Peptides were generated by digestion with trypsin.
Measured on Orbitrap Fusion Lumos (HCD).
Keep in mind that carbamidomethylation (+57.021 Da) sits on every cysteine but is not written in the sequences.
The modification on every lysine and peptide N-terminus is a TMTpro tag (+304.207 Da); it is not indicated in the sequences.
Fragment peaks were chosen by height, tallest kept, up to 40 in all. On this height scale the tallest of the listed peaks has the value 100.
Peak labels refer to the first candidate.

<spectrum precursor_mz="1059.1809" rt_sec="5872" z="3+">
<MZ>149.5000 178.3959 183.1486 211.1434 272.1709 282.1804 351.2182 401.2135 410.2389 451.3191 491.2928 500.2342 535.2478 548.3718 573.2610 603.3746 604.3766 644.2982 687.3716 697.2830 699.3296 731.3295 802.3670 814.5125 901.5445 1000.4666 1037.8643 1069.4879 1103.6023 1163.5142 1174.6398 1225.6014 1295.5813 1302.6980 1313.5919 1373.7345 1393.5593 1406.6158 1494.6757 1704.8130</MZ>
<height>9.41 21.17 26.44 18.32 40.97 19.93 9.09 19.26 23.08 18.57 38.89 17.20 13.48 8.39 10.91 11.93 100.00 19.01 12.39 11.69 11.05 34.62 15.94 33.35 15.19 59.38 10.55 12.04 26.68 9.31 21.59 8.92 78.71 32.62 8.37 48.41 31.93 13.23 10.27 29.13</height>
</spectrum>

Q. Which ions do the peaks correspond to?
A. b2 604.3766, y13-H3PO4 1295.5813, y10 1000.4666, b10 1373.7345, y2 272.1709, b1 491.2928, y7 731.3295, b4 814.5125, b9 1302.6980, y13 1393.5593, y17-H3PO4 1704.8130, b7 1103.6023, IP-CO internal 183.1486, QAPL internal 410.2389, b8 1174.6398, APL internal 282.1804, y3 401.2135, y6 644.2982, IP internal 211.1434, PLSSD internal 500.2342, y8 802.3670, b5 901.5445, y11-H3PO4++ 535.2478, y11-H3PO4 1069.4879, y13++ 697.2830, y5 573.2610, y15-H3PO4 1494.6757

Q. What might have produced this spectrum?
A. WIPLSSDAQAPLAQPES[Phospho]PTASAGDEPR
Certainty: high, 99%

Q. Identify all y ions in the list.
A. y2, y3, y5, y6, y7, y8, y10 and y13.

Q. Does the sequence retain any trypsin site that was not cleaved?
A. Zero.

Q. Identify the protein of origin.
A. OTU domain-containing protein 7B (OTUD7B, Q6GQQ9), residues 433 to 459.